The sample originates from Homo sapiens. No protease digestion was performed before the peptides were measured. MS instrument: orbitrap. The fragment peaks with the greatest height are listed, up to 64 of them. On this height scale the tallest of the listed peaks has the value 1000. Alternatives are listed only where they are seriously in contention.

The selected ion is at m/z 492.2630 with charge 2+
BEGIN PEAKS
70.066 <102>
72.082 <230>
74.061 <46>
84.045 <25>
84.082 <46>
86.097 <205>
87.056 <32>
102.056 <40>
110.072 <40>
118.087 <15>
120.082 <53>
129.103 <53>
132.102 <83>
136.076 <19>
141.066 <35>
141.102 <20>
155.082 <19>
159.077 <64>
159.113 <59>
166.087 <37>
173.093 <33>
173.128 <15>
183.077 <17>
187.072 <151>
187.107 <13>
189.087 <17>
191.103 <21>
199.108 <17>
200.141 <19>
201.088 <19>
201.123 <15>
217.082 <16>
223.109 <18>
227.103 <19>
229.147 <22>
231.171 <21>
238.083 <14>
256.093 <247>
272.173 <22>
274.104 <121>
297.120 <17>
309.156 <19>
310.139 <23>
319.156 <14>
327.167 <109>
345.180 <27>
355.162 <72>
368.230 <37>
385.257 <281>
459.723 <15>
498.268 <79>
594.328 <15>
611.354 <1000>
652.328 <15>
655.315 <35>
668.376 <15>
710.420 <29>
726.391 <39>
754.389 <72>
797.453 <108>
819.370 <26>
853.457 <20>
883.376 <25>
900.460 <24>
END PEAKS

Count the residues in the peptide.
The peptide has 9 residues.

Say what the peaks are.
132.102 = y1+ +I, 385.257 = y3+ +PR, 611.354 = y5+ +PE, 710.420 = y6+ +V, 797.453 = y7+ +S, 187.072 = b2+ +GE, 274.104 = b3+ +S, 368.230 = y3-NH3+, 594.328 = y5-NH3+, 256.093 = b3-H2O+, 355.162 = b4-H2O+, 159.077 = a2+, 159.113 = internal SV-CO, 187.107 = internal SV, 189.087 = internal ES-CO, 199.108 = internal PE-CO, 217.082 = internal ES, 227.103 = internal PE, 70.066 = Imm-P, 72.082 = Imm-V, 84.045 = Imm-E-H2O, 86.097 = Imm-L/I, 102.056 = Imm-E

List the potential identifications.
GESVPEPRI (99%)

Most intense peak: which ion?
That's y5+ at m/z 611.354, in other words the last 5 residues (PEPRI), charge 1+.